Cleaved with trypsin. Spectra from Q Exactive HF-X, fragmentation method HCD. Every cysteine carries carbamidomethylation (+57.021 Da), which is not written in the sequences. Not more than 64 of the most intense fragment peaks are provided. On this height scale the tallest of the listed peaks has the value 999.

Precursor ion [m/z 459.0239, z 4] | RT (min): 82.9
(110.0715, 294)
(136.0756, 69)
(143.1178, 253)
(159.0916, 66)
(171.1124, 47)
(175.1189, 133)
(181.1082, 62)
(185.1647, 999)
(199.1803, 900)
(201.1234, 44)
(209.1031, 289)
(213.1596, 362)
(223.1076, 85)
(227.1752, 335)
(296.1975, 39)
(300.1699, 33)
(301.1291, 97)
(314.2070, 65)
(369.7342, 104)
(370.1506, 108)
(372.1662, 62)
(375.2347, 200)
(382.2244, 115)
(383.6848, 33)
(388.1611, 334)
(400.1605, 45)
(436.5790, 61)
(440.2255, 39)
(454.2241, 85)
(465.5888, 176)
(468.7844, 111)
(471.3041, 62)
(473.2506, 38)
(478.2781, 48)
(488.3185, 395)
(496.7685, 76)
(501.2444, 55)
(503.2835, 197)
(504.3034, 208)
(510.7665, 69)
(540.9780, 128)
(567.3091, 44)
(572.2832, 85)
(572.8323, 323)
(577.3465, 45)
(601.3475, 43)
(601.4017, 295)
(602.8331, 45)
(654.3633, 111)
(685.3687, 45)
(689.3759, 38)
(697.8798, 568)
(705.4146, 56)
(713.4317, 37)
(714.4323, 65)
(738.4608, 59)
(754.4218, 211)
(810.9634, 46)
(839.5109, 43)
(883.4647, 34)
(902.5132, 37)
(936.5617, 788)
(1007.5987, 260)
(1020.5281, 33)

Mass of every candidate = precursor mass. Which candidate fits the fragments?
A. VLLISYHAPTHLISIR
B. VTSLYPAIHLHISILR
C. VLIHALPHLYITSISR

A, i.e. VLLISYHAPTHLISIR. Per candidate, the matched b and y ions number 22 for A, 7 for B and 7 for C.

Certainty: secure
Marked peaks: 110.0715: imm H, 136.0756: imm Y, 175.1189: y1, 181.1082: internal HA-CO, 185.1647: a2, 199.1803: internal LL-CO, 201.1234: internal IS, 209.1031: internal HA, 213.1596: b2, 227.1752: internal LL, 296.1975: internal LIS-H2O, 301.1291: internal YH, 314.2070: internal LIS, 369.7342: y6++, 370.1506: internal SYH-H2O, 372.1662: internal YHA, 375.2347: y3, 382.2244: y10+++, 388.1611: internal SYH, 436.5790: y11+++, 465.5888: y12+++, 468.7844: y8++, 488.3185: y4, 501.2444: internal ISYH, 503.2835: y13+++, 504.3034: y9++, 540.9780: y14+++, 572.8323: y10++, 601.4017: y5, 654.3633: y11++, 697.8798: y12++, 738.4608: y6, 754.4218: y13++, 810.9634: y14++, 839.5109: y7, 936.5617: y8, 1007.5987: y9